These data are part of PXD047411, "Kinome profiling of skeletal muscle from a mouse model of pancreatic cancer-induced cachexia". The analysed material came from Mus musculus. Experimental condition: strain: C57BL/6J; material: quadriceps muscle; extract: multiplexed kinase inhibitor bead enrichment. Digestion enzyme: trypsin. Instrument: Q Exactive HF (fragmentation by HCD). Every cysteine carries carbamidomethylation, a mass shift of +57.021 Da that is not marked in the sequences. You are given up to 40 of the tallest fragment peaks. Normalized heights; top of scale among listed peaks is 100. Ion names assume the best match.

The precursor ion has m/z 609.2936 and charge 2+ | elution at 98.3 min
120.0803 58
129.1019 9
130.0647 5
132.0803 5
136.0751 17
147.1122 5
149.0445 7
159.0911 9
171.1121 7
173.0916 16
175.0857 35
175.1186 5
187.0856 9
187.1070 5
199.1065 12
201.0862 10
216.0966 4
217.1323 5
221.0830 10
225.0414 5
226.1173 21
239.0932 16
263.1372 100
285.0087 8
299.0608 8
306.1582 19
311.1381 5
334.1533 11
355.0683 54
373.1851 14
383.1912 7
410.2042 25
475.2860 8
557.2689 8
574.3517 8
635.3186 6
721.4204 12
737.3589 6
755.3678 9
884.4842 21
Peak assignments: 120.0803 [immonium F], 173.0916 [a2], 201.0862 [b2], 263.1372 [y2], 373.1851 [internal PQF], 383.1912 [internal PTPS], 410.2042 [y3], 557.2689 [internal PSPQF], 635.3186 [y5]
Peptide: AEPTPSPQFPF [likely]